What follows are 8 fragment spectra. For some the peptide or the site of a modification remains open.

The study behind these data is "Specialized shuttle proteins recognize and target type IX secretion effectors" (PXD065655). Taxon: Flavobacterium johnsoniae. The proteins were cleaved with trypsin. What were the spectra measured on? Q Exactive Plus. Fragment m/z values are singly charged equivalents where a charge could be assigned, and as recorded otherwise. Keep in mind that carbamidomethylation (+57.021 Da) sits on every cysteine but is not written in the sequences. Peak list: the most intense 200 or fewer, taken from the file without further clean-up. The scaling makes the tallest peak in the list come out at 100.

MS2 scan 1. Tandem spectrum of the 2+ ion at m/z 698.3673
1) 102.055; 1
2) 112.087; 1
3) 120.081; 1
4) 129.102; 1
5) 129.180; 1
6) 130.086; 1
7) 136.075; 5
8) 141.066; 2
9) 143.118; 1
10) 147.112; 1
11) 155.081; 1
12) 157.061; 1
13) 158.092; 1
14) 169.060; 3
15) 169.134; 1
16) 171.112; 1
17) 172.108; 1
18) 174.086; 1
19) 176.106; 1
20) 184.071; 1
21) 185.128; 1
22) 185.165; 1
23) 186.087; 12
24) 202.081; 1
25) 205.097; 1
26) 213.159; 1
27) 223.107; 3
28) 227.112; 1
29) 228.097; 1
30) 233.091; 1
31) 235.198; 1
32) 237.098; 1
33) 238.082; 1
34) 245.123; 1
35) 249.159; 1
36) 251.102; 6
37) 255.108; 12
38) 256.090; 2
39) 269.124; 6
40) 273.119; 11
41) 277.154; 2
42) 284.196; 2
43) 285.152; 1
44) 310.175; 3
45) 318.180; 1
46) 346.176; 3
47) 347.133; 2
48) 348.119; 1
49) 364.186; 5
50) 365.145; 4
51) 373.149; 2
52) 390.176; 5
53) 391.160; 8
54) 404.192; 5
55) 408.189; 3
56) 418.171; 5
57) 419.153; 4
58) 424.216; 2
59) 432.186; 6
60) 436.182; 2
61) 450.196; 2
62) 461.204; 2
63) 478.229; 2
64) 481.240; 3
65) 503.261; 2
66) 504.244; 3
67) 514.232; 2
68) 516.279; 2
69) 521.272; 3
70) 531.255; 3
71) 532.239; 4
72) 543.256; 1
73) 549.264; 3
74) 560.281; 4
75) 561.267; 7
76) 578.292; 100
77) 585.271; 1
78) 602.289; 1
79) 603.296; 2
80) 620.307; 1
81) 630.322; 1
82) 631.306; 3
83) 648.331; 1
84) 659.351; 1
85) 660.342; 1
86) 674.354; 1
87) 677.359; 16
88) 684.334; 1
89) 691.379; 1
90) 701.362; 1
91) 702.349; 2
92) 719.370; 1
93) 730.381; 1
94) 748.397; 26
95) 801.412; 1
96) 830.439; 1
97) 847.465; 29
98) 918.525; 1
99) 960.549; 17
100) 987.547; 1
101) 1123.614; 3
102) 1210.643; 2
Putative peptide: LEYKNGLPYNGK
P(correct): 0.90
PTMs: none
Error: +0.5 ppm
Labelled peaks:
ion	m/z
y_1+ +K	147.112
y_3+ +NG	318.180
y_4+ +Y	481.240
y_5+ +P	578.292
y_6+ +L	691.379
y_7+ +G	748.397
b_5+	648.331
y_1-H2O+	129.102
y_1-NH3+	130.086
y_5-NH3+	561.267
y_6-NH3+	674.354
b_4-H2O+	516.279
b_5-H2O+	630.322
b_5-NH3+	631.306
b_7-NH3+	801.412
internal PYNG	432.186
E immonium	102.055
Y immonium	136.075

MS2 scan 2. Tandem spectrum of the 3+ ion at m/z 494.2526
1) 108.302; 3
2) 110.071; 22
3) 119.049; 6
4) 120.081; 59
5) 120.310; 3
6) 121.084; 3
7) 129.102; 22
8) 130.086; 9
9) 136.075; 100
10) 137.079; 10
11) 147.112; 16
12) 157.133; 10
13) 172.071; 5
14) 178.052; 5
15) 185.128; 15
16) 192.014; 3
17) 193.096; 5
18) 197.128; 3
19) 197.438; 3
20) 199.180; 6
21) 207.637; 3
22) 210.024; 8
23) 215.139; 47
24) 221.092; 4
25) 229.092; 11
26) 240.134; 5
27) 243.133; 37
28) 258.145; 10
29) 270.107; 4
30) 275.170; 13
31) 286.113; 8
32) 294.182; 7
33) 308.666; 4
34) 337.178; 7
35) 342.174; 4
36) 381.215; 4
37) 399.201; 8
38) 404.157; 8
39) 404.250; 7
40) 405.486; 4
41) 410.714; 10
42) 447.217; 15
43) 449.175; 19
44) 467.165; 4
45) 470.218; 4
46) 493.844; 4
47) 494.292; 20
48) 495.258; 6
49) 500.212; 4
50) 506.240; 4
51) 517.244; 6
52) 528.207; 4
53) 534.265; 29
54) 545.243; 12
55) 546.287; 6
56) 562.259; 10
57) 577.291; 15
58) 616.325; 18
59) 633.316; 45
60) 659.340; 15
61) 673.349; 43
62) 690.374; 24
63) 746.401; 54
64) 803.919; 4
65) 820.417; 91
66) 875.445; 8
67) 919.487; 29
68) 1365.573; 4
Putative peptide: YGNNIVFGPDKEK
P(correct): 0.99
PTMs: none
Error: +0.1 ppm
Labelled peaks:
ion	m/z
y_1+ +K	147.112
y_3+ +KE	404.250
y_5+ +PD	616.325
y_5++	308.666
y_6+ +G	673.349
y_6++	337.178
y_7+ +F	820.417
y_7++	410.714
y_8+ +V	919.487
y_12++	659.340
b_2+ +YG	221.092
b_4+ +NN	449.175
b_5+ +I	562.259
y_1-H2O+	129.102
y_1-NH3+	130.086
y_2-H2O+	258.145
a_2+	193.096
a_5+	534.265
internal GN	172.071
internal NN	229.092
internal GPD	270.107
internal GNN	286.113
internal NNI	342.174
F immonium	120.081
Y immonium	136.075
F immonium 13C	121.084
Y immonium 13C	137.079

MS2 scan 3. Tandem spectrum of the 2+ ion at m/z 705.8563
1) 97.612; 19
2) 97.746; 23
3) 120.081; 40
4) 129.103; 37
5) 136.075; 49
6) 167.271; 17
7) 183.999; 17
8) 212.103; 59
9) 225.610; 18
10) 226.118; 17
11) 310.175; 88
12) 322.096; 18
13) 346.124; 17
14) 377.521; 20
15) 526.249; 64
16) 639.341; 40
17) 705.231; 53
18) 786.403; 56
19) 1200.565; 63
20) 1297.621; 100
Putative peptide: IPNNWFLSEYK
P(correct): 0.99
PTMs: none
Error: +0.1 ppm
Labelled peaks:
ion	m/z
y_2+ +YK	310.175
y_4+ +SE	526.249
y_6+ +FL	786.403
y_9+ +NNW	1200.565
y_10+ +P	1297.621
y_1-H2O+	129.103
internal PN	212.103
F immonium	120.081
Y immonium	136.075

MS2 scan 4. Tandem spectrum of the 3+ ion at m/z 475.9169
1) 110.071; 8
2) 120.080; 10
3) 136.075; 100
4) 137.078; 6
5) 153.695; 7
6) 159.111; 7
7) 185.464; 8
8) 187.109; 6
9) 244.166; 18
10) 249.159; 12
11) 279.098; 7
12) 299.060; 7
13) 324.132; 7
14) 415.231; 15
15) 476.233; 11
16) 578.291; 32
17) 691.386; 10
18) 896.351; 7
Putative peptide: VSAGGSIYIYGNPK
P(correct): 0.90
PTMs: none
Error: -0.8 ppm
Labelled peaks:
ion	m/z
y_2+ +PK	244.166
y_4+ +GN	415.231
y_5+ +Y	578.291
y_6+ +I	691.386
b_2+ +VS	187.109
a_2+	159.111
Y immonium	136.075
Y immonium 13C	137.078

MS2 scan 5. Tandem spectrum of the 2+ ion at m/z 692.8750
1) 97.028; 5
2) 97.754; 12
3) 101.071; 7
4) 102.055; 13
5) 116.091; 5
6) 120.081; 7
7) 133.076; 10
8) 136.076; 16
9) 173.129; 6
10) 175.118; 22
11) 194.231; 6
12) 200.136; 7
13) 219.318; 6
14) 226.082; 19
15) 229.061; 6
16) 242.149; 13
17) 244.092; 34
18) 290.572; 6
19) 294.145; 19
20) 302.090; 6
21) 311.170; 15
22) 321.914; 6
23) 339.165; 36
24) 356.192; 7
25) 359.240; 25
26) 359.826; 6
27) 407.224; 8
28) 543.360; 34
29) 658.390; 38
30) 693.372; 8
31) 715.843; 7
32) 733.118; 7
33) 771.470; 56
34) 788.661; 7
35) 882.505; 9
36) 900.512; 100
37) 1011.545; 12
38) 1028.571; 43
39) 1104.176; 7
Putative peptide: ENLQELDAIALR
P(correct): 0.99
PTMs: none
Error: -0.2 ppm
Labelled peaks:
ion	m/z
y_1+ +R	175.118
y_3+ +AL	359.240
y_5+ +AI	543.360
y_6+ +D	658.390
y_7+ +L	771.470
y_8+ +E	900.512
y_9+ +Q	1028.571
b_2+ +EN	244.092
y_8-H2O+	882.505
y_9-NH3+	1011.545
b_2-H2O+	226.082
b_3-H2O+	339.165
a_1+	102.055
internal LQ	242.149
internal NLQ	356.192
Q immonium	101.071

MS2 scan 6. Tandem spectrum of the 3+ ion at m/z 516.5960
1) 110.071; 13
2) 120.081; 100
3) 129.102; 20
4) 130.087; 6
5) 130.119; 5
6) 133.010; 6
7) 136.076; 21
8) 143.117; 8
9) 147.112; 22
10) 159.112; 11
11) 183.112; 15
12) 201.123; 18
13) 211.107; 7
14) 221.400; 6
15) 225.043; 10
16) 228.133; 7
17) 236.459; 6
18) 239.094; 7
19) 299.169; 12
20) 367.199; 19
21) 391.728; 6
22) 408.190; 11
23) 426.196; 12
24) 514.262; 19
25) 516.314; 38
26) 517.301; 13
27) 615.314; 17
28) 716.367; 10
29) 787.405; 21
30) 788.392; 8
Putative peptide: EVQSVFAATTFGYK
P(correct): 0.90
PTMs: none
Error: -0.4 ppm
Labelled peaks:
ion	m/z
y_1+ +K	147.112
y_3+ +GY	367.199
y_4+ +F	514.262
y_5+ +T	615.314
y_6+ +T	716.367
y_7+ +A	787.405
y_1-H2O+	129.102
y_1-NH3+	130.087
b_2-H2O+	211.107
b_4-H2O+	426.196
a_2+	201.123
internal VQ	228.133
F immonium	120.081
Y immonium	136.076

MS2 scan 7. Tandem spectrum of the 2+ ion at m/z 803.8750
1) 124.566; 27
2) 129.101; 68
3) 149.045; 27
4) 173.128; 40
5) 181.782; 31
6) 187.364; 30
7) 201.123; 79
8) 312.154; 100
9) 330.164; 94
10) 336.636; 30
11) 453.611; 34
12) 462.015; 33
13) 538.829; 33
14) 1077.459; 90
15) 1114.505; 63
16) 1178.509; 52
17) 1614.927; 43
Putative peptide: DITVTGGYSQM(ox)FGSK
P(correct): 0.60
Labelled peaks:
ion	m/z
y_10+	1077.459
y_11+ +T	1178.509
b_3+ +DIT	330.164
y_1-H2O+	129.101
b_3-H2O+	312.154
a_2+	201.123

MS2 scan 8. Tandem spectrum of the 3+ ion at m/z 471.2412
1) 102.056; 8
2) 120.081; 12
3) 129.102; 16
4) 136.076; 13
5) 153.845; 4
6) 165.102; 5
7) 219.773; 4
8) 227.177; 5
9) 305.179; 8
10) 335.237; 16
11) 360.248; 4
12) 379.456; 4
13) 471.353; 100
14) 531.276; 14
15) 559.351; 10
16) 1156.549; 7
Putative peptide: LLFQYESPETGK
P(correct): 0.90
PTMs: none
Error: -0.9 ppm
Labelled peaks:
ion	m/z
y_3+ +TGK	305.179
y_5+ +PE	531.276
b_2+ +LL	227.177
y_1-H2O+	129.102
E immonium	102.056
F immonium	120.081
Y immonium	136.076